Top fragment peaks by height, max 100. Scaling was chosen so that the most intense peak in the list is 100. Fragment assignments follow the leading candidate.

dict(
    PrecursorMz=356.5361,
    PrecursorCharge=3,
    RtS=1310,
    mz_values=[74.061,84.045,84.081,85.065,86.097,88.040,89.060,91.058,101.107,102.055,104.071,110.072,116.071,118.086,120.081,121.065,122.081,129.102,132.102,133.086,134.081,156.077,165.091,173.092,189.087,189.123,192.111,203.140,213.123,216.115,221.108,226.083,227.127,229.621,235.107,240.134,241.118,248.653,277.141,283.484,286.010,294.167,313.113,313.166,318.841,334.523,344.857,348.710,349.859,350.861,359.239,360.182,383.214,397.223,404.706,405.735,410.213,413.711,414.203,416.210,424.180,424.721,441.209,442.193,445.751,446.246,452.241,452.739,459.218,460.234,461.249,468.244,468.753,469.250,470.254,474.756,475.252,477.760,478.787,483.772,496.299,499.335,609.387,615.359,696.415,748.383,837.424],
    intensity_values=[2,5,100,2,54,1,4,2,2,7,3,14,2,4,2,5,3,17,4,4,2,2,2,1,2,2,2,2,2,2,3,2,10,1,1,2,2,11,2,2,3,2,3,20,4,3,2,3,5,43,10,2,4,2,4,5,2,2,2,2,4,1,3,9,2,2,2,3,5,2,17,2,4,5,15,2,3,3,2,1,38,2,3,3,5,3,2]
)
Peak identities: y1 132.102 | y2 203.140 | y3 359.239 | y4 496.299 | y4++ 248.653 | y5 609.387 | y6 696.415 | y6++ 348.710 | y7++ 405.735 | y8++ 470.254 | b4 459.218 | b8++ 468.753 | y7-NH3++ 397.223 | y8-H2O++ 461.249 | b2-H2O 240.134 | b2-NH3 241.118 | b2-NH3++ 121.065 | b4-H2O 441.209 | b4-NH3 442.193 | b4-H2O++ 221.108 | b7-NH3++ 424.721 | a1 101.107 | prec-NH3+++ 350.861 | internal HR 294.167 | imm(E-H2O) 84.045 | imm(K-NH3) 84.081 | imm(L/I) 86.097 | imm(E) 102.055 | imm(H) 110.072
Potential peptides:
1. KENSLHRAL (confidence 0.99)
Theoretical neutral mass: 1066.5883 Da | Precursor error: -1.7 ppm | Explained intensity: 68% | Bonds covered: 8 of 8 | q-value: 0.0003 | From protein: WD40 repeat-containing protein SMU1 (SMU1, Q2TAY7) | Protein's organism: Homo sapiens | Observed mass: 1066.586 Da | Order not fixed by the main ion series: none

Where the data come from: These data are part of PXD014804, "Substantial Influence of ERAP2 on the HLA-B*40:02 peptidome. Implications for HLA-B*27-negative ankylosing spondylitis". Derived from Homo sapiens. Recorded for this sample: strain: HMy2.C1R transfected with HLA-B*40:02; material: B lymphoblastoid cells; extract: HLA class I-bound peptides (W6/32 immunoaffinity, acid elution). No enzymatic digestion preceded the measurement of these peptides. Acquisition details: instrument Q Exactive, fragmentation HCD.